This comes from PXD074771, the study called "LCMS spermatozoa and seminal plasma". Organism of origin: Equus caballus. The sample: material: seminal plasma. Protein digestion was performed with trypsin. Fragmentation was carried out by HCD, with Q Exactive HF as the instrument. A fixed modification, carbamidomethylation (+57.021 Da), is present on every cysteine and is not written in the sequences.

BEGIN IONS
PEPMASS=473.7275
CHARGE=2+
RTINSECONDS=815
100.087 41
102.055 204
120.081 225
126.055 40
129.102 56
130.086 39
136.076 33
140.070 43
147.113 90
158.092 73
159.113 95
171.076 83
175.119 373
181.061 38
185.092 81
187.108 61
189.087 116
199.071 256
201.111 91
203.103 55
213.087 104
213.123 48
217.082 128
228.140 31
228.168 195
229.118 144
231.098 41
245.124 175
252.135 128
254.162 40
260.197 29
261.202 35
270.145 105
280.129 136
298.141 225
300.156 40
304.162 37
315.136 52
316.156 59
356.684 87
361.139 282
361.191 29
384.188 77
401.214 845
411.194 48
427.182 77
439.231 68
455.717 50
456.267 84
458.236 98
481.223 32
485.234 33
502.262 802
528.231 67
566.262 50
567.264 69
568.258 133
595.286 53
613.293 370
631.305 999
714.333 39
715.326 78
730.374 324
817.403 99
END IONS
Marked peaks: y1 at 175.119, y2 at 304.162, y3 at 401.214, y4 at 502.262, y5 at 631.305, y6 at 730.374, y7 at 817.403, b2 at 217.082, y1-NH3 at 158.092, y3-NH3 at 384.188, y4-NH3 at 485.234, y5-H2O at 613.293, y6-H2O^2 at 356.684, b2-H2O at 199.071, b3-H2O at 298.141, b4-H2O at 427.182, b5-H2O at 528.231, a1 at 102.055, a2 at 189.087, SV-CO internal at 159.113, SV internal at 187.108, ET-CO internal at 203.103, ET-H2O internal at 213.087, VE internal at 229.118, ET internal at 231.098
Sequence: ESVETPER (99%)
Precursor mass error: +0.1 ppm | Measured neutral mass: 945.440 Da | Order taken from the database: none